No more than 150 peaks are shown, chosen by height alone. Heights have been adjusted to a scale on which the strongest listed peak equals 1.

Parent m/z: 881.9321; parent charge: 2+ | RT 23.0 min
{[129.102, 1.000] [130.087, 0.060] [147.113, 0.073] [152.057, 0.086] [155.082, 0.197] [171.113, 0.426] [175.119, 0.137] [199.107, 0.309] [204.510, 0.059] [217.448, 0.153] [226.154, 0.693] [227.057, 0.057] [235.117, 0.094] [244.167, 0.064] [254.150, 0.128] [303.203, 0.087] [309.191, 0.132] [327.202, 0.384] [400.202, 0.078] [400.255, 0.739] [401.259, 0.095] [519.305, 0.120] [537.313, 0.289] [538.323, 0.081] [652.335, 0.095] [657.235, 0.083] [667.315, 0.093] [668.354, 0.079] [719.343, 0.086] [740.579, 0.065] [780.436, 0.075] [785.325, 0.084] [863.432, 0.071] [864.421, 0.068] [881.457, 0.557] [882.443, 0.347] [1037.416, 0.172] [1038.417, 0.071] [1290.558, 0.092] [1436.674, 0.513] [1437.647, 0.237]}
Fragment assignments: 147.113 [y1 +K], 303.203 [y3 +GV], 400.255 [y4 +P], 537.313 [y5 +H], 652.335 [y6 +D], 780.436 [y7 +K], 1436.674 [y13], 199.107 [b2 +TP], 327.202 [b3 +K], 129.102 [y1-H2O], 130.087 [y1-NH3], 309.191 [b3-H2O], 171.113 [a2], 155.082 [internal PG], 226.154 [internal PK], 235.117 [internal HP], 254.150 [internal PGV], 657.235 [internal PEDDAE], 401.259 [y4 isotope]
Top candidate: TPKPEDDAEKDHPGVK (0.99)
Mods: none
Monoisotopic mass: 1761.8533 Da
Mass error: -2.1 ppm
Share of listed intensity explained: 66%
Cleavages seen: 8 of 15
Observed mass: 1761.850 Da
Residues whose order the peaks leave open: T1-P2, P4-E9, G14-V15

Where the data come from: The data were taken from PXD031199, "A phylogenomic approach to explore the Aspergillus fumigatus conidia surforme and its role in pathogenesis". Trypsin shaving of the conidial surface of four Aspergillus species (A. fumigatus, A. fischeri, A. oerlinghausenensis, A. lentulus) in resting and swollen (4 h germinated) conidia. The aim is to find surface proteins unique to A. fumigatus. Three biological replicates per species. Digestion protease: trypsin. Spectra from Q Exactive HF.